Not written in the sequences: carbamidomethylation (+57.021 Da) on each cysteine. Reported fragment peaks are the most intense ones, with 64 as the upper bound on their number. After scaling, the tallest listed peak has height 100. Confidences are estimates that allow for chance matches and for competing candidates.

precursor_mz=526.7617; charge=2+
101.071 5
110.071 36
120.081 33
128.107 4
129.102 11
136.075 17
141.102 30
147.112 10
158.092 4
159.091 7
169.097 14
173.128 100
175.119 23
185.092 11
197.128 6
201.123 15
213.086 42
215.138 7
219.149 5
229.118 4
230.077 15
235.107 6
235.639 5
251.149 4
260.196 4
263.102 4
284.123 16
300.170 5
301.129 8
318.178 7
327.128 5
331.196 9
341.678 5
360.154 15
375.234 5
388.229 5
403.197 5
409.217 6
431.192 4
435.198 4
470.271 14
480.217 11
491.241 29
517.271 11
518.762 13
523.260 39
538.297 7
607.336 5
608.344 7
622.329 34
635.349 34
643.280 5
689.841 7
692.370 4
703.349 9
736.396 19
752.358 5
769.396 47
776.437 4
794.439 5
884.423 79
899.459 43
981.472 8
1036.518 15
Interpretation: APDFVNSFR
Certainty: very high
Molecular formula: C48H69N13O14 | Error: +0.1 ppm | Matched intensity: 40% | Backbone bonds with an ion: 7 of 8 | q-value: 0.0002 | Protein match: Calcium and integrin-binding family member 2-like (LOC116287295, A0A6P8HBE9) | Neutral mass: 1051.509 Da
Ion assignments: 120.081 is imm F | 141.102 is a(2) | 158.092 is y(1)-17 | 169.097 is b(2) | 175.119 is y(1) | 284.123 is b(3) | 360.154 is internal PDF | 403.197 is a(4) | 409.217 is y(3) | 431.192 is b(4) | 491.241 is y(8)^2 | 523.260 is y(4) | 622.329 is y(5) | 769.396 is y(6) | 884.423 is y(7) | 981.472 is y(8)

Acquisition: Sample origin: Actinia fragacea. Experimental condition: material: nematocysts; extract: SDT buffer protein extract, trypsin digest. The peptides come from proteins digested with trypsin. Acquisition instrument: Q Exactive HF.